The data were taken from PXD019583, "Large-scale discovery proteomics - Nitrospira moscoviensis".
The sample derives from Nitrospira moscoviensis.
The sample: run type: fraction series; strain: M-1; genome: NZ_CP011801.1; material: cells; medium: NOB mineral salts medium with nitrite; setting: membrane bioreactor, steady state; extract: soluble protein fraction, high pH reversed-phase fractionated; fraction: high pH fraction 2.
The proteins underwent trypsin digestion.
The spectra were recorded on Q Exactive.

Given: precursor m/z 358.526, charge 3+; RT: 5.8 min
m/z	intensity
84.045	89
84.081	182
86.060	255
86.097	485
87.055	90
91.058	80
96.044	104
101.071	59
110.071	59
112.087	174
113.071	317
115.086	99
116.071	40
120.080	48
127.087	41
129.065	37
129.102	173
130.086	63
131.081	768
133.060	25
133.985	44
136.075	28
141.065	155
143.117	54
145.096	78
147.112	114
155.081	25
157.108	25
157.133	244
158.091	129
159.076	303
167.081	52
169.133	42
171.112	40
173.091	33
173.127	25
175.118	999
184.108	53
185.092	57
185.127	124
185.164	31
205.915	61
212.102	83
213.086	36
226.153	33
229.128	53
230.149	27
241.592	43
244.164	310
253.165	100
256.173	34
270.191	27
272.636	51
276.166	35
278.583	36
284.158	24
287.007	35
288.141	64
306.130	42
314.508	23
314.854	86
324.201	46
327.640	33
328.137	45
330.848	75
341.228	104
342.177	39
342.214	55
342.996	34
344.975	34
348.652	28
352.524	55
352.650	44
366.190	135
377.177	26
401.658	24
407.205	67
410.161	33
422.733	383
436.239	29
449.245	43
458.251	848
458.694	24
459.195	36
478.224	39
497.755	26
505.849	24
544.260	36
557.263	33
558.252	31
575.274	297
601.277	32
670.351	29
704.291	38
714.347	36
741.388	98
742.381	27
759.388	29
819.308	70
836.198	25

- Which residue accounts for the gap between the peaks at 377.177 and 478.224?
  Taking the difference yields 101.047, in agreement with threonine (T), residue mass 101.048.

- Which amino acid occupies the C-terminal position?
  Arginine, i.e. R.

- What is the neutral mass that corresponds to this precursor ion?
  M = (m/z − 1.00728) × 3 = 1072.556 Da.

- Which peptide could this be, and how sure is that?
  GTALRPTSDR
Confidence in the match: 99%

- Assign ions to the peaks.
  86.10 = imm. L/I, 112.09 = imm. R-NH3, 131.08 = a2+, 141.07 = b2-H2O+, 145.10 = int TA-CO, 155.08 = int TA-H2O, 157.11 = y1-H2O+, 157.13 = int AL-CO, 158.09 = y1-NH3+, 159.08 = b2+, 173.09 = int TA, 175.12 = y1+, 185.13 = int AL, 212.10 = b3-H2O+, 270.19 = int LR, 288.14 = y5++, 341.23 = int ALR, 352.52 = precursor-H2O+++, 366.19 = y6++, 377.18 = y3+, 422.73 = y7++, 449.25 = y8-H2O++, 458.25 = y8++, 478.22 = y4+, 557.26 = y5-H2O+, 558.25 = y5-NH3+, 575.27 = y5+, 714.35 = y6-NH3+